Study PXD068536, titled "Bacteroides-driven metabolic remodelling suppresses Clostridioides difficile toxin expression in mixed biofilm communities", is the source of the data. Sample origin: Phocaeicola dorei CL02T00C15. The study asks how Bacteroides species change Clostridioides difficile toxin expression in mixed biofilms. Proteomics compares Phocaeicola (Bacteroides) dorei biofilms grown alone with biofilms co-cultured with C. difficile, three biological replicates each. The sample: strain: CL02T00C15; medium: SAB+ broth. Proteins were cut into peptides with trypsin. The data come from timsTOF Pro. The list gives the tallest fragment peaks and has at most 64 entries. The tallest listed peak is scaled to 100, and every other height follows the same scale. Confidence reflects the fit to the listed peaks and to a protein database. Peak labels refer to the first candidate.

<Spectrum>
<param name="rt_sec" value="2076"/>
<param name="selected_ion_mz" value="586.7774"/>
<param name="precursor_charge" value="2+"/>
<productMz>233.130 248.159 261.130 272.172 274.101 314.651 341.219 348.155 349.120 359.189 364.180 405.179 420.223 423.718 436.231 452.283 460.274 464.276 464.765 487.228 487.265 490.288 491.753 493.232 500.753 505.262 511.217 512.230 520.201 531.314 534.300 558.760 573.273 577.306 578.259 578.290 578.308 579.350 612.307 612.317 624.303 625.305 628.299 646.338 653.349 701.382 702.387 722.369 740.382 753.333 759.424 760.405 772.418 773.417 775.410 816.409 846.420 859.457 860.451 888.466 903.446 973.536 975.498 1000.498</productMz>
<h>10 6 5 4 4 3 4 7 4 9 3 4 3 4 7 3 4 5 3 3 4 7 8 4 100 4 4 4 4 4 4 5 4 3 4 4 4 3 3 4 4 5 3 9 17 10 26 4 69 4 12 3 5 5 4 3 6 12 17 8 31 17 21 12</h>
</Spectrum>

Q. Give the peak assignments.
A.
248.159: y2+
490.288: y4+
653.349: y5+
740.382: y6+
903.446: y7+
1000.498: y8+
500.753: y8++
520.201: b5+
359.189: y3-H2O+
722.369: y6-H2O+
491.753: y8-H2O++
578.259: p-NH3++
348.155: internal PYS
493.232: internal SYIE
511.217: internal PYSY
624.303: internal PYSYI

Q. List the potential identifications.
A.
#1 GDPYSYIETK: 99%